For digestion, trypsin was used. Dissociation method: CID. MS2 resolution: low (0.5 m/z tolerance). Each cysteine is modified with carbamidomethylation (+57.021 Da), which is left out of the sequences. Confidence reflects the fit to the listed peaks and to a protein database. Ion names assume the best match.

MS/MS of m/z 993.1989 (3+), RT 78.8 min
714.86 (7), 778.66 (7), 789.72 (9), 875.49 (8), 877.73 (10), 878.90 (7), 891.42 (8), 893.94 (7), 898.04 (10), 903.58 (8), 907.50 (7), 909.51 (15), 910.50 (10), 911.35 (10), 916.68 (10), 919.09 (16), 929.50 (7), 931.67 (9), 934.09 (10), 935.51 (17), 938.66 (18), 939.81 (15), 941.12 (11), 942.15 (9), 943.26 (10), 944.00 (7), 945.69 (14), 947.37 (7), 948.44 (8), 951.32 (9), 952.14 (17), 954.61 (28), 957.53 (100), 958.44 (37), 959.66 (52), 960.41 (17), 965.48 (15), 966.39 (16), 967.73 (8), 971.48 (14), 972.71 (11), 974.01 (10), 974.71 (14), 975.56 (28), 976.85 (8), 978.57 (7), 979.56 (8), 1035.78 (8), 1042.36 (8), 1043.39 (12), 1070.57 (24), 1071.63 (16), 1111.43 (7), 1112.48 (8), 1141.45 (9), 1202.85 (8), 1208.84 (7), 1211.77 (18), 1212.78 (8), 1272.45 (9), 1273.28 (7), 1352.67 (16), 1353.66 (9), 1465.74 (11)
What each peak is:
891.42  b9-H2O
909.51  b9
910.50  b9 isotope
919.09  b20++
945.69  b21-H2O++
957.53  y9
958.44  y9 isotope
978.57  b10-H2O
979.56  b10-NH3
1070.57  y10 or y23++
1141.45  y11
1208.84  b26++
1211.77  y26++
1352.67  y13-NH3 or b29++
Match: LLESLPQGASGVAGLAGSDLALPAQVASEQK
Conf.: uncertain, 60%
Alternative assignments: another sequence or form (uncertain, 40%)
Precursor neutral mass: 2976.575 Da